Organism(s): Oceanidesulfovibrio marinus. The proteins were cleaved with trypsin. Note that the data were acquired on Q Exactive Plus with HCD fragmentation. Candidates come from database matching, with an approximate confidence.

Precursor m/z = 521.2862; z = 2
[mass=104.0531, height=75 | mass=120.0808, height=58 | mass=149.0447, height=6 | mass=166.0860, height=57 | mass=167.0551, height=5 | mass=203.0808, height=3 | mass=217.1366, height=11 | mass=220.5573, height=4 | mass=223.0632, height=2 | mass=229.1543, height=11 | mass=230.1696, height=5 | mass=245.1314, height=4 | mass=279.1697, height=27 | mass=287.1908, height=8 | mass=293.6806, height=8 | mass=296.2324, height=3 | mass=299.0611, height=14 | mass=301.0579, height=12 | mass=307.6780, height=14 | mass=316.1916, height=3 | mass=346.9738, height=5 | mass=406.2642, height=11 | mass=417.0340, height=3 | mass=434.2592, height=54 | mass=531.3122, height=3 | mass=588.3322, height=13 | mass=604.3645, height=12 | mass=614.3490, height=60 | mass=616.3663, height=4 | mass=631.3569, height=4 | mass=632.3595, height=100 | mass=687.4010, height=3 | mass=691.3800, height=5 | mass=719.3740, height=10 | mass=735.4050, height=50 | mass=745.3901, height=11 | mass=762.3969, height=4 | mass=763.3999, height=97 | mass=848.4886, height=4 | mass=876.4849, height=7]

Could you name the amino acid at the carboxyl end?
Phenylalanine [F].

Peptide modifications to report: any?
Yes. To report: a TMT 6/10/11-plex tag on the N-terminus.

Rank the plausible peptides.
[TMT6plex]-GFPTMLF
Reliability: 99%

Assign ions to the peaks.
M immonium	104.05
F immonium	120.08
y1	166.09
internal-ML-CO	217.14
tag ion	230.17
internal-ML	245.13
y2	279.17
b1	287.19
a2	406.26
b2	434.26
b3	531.31
a4	604.36
b4-H2O	614.35
b4	632.36
a5	735.41
b5-H2O	745.39
b5	763.40
a6	848.49
b6	876.48

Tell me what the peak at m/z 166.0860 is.
m/z: 166.0860 | Ion: y1 | Description: the last residue (F), charge 1+